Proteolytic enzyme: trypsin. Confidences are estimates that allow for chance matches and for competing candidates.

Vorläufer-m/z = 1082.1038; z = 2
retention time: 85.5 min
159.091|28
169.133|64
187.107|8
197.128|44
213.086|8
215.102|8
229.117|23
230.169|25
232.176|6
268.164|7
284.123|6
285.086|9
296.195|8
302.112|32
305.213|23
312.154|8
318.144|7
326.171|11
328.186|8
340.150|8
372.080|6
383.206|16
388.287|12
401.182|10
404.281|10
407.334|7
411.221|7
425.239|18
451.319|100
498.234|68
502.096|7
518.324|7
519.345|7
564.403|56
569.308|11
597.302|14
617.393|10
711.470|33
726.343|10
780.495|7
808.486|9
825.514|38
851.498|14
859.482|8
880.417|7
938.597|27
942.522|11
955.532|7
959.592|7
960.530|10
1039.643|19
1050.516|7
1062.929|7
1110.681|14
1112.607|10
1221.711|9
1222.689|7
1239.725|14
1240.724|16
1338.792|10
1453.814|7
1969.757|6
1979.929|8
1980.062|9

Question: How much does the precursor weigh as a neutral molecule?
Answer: Neutral mass: 2162.193 Da; formula: (m/z − 1.00728) × 2.

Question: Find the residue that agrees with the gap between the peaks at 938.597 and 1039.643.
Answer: The gap comes to 101.046. The residue that fits is threonine (T), residue mass 101.048.

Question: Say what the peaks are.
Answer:
mz,ion
451.319,y1 +K(tmtpro)
564.403,y2 +L
711.470,y3 +F
825.514,y4 +N
938.597,y5 +L
1039.643,y6 +T
1110.681,y7 +A
1239.725,y8 +E
1338.792,y9 +V
1453.814,y10 +D
229.117,b2 +LD
328.186,b3 +V
425.239,b4 +P
808.486,y4-NH3
1221.711,y8-H2O
1222.689,y8-NH3
169.133,int VP-CO
187.107,int DV-CO
197.128,int VP
215.102,int DV
296.195,int VPV
302.112,int WD
312.154,int DVP
383.206,int PVW
401.182,int VWD
411.221,int DVPV
498.234,int PVWD
597.302,int PVWDV
726.343,int PVWDVE
159.091,W immonium
305.213,whole tag
1240.724,y8 13C

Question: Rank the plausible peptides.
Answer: LDVPVWDVEATLNFLK(tmtpro) (prob. 99%)

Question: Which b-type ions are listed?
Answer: b2, b3 and b4.

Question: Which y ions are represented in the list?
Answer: y1, y2, y3, y4, y5, y6, y7, y8, y9 and y10.

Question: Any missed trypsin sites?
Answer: The peptide contains none.

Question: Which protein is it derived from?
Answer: Sulfhydryl oxidase 1 (QSOX1, O00391), residues 517 to 532.